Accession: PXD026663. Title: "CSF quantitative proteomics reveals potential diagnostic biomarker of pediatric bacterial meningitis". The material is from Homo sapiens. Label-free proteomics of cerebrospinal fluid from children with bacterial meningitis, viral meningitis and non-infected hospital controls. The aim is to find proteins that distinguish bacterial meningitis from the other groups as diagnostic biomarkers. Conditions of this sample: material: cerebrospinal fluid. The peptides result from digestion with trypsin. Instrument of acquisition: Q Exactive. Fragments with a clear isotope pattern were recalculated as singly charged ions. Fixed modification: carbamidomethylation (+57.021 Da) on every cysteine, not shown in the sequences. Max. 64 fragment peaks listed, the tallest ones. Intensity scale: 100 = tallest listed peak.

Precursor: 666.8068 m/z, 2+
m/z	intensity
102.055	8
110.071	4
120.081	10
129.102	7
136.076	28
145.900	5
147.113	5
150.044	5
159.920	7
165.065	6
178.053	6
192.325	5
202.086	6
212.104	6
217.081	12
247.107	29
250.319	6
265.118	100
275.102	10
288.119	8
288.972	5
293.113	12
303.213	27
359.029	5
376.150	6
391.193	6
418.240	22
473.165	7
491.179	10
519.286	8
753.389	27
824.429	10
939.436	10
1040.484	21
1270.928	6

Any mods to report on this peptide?
Affirmative: deamidation on N9.

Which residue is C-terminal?
Lysine, K.

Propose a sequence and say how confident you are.
#1 EYTDASFTN(deam)RK	0.99

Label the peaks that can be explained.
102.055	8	a1
110.071	4	?
120.081	10	immonium F
129.102	7	y1-18
136.076	28	immonium Y
145.900	5	?
147.113	5	y1
150.044	5	?
159.920	7	?
165.065	6	?
178.053	6	?
192.325	5	?
202.086	6	?
212.104	6	?
217.081	12	int(TD)
247.107	29	?
250.319	6	?
265.118	100	a2
275.102	10	b2-18
288.119	8	int(TDA)
288.972	5	?
293.113	12	b2
303.213	27	y2
359.029	5	?
376.150	6	b3-18
391.193	6	?
418.240	22	y3
473.165	7	?
491.179	10	b4-18
519.286	8	y4
753.389	27	y6
824.429	10	y7
939.436	10	?
1040.484	21	y9
1270.928	6	?